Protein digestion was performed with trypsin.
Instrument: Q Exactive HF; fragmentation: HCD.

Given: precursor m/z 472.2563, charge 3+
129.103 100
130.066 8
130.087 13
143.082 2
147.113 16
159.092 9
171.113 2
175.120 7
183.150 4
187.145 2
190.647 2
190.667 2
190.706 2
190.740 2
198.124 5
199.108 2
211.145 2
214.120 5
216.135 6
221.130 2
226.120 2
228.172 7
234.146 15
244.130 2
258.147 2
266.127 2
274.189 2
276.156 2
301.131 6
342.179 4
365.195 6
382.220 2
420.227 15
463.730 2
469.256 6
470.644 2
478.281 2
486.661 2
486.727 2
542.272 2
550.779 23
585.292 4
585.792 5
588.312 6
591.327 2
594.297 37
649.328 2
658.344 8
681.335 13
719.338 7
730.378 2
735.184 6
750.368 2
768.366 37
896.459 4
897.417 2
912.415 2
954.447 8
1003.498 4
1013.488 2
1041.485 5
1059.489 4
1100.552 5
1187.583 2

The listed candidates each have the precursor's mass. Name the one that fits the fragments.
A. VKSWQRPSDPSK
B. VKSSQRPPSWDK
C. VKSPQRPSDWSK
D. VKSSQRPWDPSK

Option C. b and y ions matched: 8 for A, 7 for B, 11 for C and 8 for D.

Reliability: confident, 99%
What each peak is: 129.103 -> y1-H2O | 594.297 -> y10++ | 550.779 -> y9++ | 147.113 -> y1 | 234.146 -> y2 | 420.227 -> y3 | 681.335 -> PQRPSD internal | 130.087 -> y1-NH3 | 159.092 -> imm(W) | 658.344 -> y11++ | 228.172 -> b2 | 719.338 -> y6 | 469.256 -> SPQR internal | 216.135 -> y2-H2O | 1100.552 -> y9 | 585.792 -> y10-H2O++ isotope | 1003.498 -> y8 | 585.292 -> y10-H2O++ | 1187.583 -> y10 | 542.272 -> y9-NH3++ | 382.220 -> PQR internal | 211.145 -> b2-NH3